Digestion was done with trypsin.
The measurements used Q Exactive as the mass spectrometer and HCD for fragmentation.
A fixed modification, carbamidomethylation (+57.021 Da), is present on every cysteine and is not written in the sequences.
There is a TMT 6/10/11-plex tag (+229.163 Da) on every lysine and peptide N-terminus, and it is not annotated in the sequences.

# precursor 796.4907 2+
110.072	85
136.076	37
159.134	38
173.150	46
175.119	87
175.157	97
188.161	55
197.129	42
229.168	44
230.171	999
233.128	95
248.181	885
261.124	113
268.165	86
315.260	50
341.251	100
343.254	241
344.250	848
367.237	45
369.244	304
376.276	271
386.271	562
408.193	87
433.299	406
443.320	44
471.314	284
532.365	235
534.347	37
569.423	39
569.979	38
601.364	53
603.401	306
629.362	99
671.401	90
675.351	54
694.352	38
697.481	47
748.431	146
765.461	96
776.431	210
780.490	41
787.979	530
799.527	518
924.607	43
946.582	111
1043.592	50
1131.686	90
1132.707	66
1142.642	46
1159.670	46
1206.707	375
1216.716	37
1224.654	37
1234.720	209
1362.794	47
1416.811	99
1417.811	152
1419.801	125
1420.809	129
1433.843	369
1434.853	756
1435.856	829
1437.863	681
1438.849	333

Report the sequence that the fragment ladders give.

With a charge of 2+, the precursor at m/z 796.4907 amounts to 1590.967 Da as a neutral molecule.

In the y series, reading runs from the C-terminus and begins at water plus a proton (19.018):
y1 376.276: +357.258 = K(+229.16)
y2 433.299: +57.023 = G
y3 532.365: +99.066 = V
y4 603.401: +71.036 = A
y6 799.527: +196.126 = a gap that could be P + V
y7 946.582: +147.055 = F
y9 1206.707: +260.125 = a gap that could be L/I + M(+15.99), or P + Y
Between the last y ion and the whole peptide (MH+): 385.27 = R with the terminal +229.16

Take a proton (1.007) as the start and read the b series from the N-terminus:
b1 386.271: +385.264 = R with the terminal +229.16
b ion 1159.670: +773.399 = residues left unassigned
What is left from the last b ion to MH+ less water: 414.29 = a gap that could be G + K(+229.16)

Partial sequence: R(260.125 Da)F(196.126 Da)AVGK.

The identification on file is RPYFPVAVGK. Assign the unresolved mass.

Gap 260.125 -> PY (260.116)
Gap 196.126 -> PV (196.121)
Peptide mass: 1590.965 Da (calculated).

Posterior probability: 0.99
Interpreted peaks: immonium Y at 136.076, tag ion at 230.171, internal-PVA at 268.165, y1 at 376.276, b1 at 386.271, internal-PYF at 408.193, y2 at 433.299, y3 at 532.365, y4 at 603.401, b3-17 at 629.362, internal-PYFPVA at 675.351, b4-17 at 776.431, precursor-17^2+ at 787.979, y6 at 799.527, y7 at 946.582, b7-17 at 1043.592, a8 at 1131.686, b8-17 at 1142.642, b8 at 1159.670, y9 at 1206.707, b9 at 1216.716